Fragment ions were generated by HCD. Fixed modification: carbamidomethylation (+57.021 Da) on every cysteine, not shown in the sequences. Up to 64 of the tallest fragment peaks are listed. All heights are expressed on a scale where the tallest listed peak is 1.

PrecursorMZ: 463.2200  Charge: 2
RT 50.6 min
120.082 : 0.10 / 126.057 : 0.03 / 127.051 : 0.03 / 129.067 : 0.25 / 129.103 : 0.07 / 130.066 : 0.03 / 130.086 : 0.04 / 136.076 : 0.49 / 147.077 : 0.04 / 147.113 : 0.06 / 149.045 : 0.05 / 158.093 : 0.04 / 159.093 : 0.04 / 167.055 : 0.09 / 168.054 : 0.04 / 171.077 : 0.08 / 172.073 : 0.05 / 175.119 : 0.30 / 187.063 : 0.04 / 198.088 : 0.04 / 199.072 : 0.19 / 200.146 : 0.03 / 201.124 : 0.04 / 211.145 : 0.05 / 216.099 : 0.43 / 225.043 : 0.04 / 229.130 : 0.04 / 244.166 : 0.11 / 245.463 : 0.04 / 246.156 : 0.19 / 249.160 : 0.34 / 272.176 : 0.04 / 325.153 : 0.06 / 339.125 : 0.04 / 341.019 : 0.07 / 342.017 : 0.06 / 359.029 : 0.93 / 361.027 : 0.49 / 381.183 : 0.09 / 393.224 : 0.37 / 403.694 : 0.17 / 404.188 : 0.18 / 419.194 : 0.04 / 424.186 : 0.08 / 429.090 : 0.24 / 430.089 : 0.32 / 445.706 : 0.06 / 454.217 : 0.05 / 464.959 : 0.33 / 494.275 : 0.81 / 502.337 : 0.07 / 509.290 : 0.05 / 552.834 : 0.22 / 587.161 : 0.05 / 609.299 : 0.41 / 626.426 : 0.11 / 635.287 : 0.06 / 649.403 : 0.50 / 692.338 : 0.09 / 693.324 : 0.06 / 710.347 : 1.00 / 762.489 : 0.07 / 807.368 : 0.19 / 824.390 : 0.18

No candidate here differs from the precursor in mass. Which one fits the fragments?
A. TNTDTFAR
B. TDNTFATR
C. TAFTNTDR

Option A: TNTDTFAR.

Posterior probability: 90%
Assigned peaks: y(1) = 175.119 | y(2) = 246.156 | y(3) = 393.224 | y(4) = 494.275 | y(5) = 609.299 | y(6) = 710.347 | y(7) = 824.390 | b(2) = 216.099 | y(1)-NH3 = 158.093 | y(2)-NH3 = 229.130 | y(6)-H2O = 692.338 | y(6)-NH3 = 693.324 | y(7)-NH3 = 807.368 | y(7)-H2O(2+) = 403.694 | y(7)-NH3(2+) = 404.188 | b(2)-H2O = 198.088 | b(2)-NH3 = 199.072 | parent-H2O(2+) = 454.217 | Imm-F = 120.082